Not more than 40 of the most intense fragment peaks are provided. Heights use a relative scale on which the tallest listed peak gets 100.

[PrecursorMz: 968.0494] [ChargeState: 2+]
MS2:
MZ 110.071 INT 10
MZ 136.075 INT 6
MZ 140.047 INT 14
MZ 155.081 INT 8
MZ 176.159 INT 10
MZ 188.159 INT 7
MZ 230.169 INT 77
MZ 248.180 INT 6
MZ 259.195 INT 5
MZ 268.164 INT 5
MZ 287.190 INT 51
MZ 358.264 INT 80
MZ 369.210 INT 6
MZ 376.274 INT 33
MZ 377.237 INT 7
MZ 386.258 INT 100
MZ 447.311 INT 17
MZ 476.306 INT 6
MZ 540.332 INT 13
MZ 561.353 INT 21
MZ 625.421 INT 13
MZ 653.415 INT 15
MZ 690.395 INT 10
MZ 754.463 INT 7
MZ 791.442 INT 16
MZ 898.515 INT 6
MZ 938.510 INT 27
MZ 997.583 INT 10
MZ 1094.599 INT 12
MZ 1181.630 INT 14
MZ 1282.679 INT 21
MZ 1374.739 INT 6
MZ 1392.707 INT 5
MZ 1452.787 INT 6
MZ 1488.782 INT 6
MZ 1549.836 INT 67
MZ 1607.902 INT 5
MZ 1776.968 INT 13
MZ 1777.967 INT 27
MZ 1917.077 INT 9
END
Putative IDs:
- [TMT6plex]-GVPGITSGVFTENAK[TMT6plex] (confident, 99%)
Modified residues: a TMT 6/10/11-plex tag on the N-terminus and a TMT 6/10/11-plex tag on K15; Molecular formula: C81[13C]8H145N19[15N]2O26; Theoretical neutral mass: 1934.0879 Da; Error: -1.9 ppm; Explained intensity: 84%; Bonds covered: 14 of 14; Neutral mass: 1934.084 Da
Assigned peaks: 155.081 -> PG internal; 230.169 -> whole tag; 259.195 -> a1; 268.164 -> PGI internal; 287.190 -> b1; 358.264 -> a2; 369.210 -> PGIT internal; 376.274 -> y1; 386.258 -> b2; 447.311 -> y2; 540.332 -> b4; 561.353 -> y3; 625.421 -> a5; 653.415 -> b5; 690.395 -> y4; 754.463 -> b6; 791.442 -> y5; 898.515 -> b8; 938.510 -> y6; 997.583 -> b9; 1094.599 -> y8; 1181.630 -> y9; 1282.679 -> y10; 1374.739 -> b12; 1452.787 -> y12; 1488.782 -> b13; 1549.836 -> y13

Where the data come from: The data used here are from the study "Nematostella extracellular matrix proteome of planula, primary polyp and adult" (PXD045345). The sample was taken from Nematostella vectensis. Experimental condition: material: decellularized mesoglea (extracellular matrix). Proteins were digested with trypsin. Acquired on Q Exactive.